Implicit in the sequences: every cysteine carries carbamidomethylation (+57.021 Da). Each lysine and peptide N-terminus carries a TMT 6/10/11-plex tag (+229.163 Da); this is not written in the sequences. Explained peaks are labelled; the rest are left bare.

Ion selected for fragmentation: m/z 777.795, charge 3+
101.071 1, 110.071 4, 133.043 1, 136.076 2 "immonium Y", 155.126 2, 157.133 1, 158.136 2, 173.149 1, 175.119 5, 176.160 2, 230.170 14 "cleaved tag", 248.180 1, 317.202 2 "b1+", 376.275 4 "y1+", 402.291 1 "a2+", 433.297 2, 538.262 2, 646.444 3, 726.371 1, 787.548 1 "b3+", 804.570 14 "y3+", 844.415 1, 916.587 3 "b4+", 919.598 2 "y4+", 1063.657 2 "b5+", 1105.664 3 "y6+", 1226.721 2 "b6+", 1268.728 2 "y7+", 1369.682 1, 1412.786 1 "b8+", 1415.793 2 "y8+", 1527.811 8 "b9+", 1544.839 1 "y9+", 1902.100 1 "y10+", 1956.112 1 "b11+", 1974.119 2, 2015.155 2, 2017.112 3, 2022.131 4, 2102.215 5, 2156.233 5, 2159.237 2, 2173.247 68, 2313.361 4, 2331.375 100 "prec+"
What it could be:
#1 SLKEFYGEDAKK | 99%
Modified residues: only the fixed ones; Elemental formula: C96[13C]16H179N19[15N]4O29; Monoisotopic mass: 2330.3657 Da; Explained intensity: 57%; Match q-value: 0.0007; Source protein: Aldehyde dehydrogenase, dimeric NADP-preferring (ALDH3A1, P30838); Position in protein: 267-278; Organism: Homo sapiens; Observed mass: 2330.363 Da; Order not fixed by the main ion series: G7-E8, A10-K11

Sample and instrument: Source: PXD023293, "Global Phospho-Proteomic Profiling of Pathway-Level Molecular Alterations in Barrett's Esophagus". In terms of species, the sample is from Homo sapiens. The sample: material: esophageal biopsy; multiplexed: Barrett's esophagus, paired adjacent normal and non-Barrett's control biopsies. Digestion enzyme: trypsin. Source instrument: Q Exactive HF-X. Note that fragments of known charge are reported as if singly charged.